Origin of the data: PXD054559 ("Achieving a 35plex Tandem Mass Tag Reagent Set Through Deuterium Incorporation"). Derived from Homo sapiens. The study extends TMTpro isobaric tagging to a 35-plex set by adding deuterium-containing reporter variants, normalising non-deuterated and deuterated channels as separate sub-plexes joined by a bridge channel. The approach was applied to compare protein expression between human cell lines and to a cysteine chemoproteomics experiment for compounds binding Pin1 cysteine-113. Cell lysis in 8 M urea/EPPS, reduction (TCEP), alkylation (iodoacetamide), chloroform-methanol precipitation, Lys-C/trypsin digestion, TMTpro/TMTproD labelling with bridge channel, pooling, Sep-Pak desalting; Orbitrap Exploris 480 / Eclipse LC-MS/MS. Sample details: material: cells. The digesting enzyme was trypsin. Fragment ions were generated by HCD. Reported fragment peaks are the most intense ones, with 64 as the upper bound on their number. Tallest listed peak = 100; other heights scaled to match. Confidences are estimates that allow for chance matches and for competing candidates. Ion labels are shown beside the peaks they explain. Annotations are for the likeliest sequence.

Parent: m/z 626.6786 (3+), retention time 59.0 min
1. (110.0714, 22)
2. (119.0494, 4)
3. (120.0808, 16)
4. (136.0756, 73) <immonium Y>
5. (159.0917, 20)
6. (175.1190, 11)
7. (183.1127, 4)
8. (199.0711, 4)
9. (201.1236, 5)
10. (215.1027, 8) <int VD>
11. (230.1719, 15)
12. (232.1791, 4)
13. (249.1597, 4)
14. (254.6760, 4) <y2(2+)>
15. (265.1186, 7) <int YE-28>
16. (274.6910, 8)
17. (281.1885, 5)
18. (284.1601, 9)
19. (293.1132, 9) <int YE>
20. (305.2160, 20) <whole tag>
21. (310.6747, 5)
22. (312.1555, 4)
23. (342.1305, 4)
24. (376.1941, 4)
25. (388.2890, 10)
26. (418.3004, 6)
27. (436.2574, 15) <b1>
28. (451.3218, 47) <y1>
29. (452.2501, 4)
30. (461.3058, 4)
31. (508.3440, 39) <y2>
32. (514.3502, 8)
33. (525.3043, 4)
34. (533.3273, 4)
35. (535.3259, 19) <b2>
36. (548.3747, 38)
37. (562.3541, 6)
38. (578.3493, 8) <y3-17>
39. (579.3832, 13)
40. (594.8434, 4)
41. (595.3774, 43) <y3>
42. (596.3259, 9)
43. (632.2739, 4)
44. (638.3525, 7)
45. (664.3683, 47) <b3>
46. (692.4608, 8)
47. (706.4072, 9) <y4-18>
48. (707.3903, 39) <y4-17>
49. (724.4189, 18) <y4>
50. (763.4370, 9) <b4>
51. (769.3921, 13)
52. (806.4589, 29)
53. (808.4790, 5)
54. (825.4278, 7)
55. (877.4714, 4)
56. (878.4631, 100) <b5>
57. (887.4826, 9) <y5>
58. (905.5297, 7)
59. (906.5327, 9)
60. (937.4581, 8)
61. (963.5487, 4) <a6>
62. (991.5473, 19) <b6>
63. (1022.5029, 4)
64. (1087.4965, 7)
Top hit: (tmtpro)-MVEVDIYESGK(tmtpro) (0.99)
Chemical formula: C71[13C]14H138N14[15N]4O26S
Mass error: +2.0 ppm
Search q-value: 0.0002
Neutral mass: 1877.014 Da